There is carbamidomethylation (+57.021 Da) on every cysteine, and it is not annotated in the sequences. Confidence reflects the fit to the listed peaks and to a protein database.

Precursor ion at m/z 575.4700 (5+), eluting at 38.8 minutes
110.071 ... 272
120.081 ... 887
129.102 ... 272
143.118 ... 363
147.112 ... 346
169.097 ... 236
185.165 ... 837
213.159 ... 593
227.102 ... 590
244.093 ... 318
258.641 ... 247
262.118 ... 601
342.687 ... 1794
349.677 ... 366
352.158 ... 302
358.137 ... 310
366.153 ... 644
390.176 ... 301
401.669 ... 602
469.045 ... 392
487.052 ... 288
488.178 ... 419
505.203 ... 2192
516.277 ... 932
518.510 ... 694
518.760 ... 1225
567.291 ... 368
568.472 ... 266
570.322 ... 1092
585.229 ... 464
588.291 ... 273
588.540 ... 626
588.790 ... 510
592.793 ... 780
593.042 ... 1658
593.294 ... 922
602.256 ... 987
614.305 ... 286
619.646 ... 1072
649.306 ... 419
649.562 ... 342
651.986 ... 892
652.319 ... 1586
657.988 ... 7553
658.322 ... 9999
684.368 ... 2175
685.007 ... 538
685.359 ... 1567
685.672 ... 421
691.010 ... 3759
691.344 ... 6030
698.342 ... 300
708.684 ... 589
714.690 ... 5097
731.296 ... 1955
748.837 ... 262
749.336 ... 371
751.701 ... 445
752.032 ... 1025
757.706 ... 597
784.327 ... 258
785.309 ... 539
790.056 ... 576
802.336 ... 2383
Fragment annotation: 147.112 y(1) +K, 570.322 y(9)++, 685.359 y(11)++ +TE, 619.646 y(15)+++, 657.988 y(16)+++ +D, 691.010 y(17)+++ +V, 714.690 y(18)+++ +A, 757.706 y(19)+++ +E, 790.056 y(20)+++ +P, 262.118 b(2) +FN, 390.176 b(3) +Q, 505.203 b(4) +D, 602.256 b(5) +P, 731.296 b(6) +E, 802.336 b(7) +A, 129.102 y(1)-H2O, 488.178 b(4)-NH3, 585.229 b(5)-NH3, 784.327 b(7)-H2O, 785.309 b(7)-NH3, 227.102 internal PE, 244.093 internal QD, 358.137 internal NQD, 110.071 imm. H, 120.081 imm. F, 658.322 y(16)+++ M+1, 691.344 y(17)+++ M+1
Peptide call: FNQDPEAVDEDRSTEPDRLQVFHK selected as M+1, probability 75%; or FNQDPEAVDEDRSTEPDRLQ(+0.98)VFHK, probability 10%
Measured neutral mass: 2872.314 Da (M+1 peak)

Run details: In terms of species, the sample is from Homo sapiens. The protease here was trypsin. Ion dissociation was performed by HCD.